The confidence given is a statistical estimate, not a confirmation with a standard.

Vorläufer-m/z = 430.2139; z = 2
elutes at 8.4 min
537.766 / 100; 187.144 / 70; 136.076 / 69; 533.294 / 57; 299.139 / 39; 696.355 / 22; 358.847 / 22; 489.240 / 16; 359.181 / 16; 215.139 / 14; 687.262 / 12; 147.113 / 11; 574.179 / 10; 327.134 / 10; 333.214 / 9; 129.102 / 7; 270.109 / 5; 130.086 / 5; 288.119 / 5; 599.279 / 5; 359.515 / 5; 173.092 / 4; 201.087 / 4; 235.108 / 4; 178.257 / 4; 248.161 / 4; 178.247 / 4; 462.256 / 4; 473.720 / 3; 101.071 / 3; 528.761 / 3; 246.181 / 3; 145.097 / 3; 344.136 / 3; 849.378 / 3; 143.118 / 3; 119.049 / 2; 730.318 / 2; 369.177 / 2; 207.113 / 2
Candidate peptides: not identified
Precursor neutral mass: 858.413 Da

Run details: Organism: Homo sapiens. Conditions of this sample: material: blood plasma IgG; clinical group: healthy control. Proteins were subjected to digestion with trypsin. The instrument in this experiment was Orbitrap Fusion Lumos; ions were fragmented by HCD.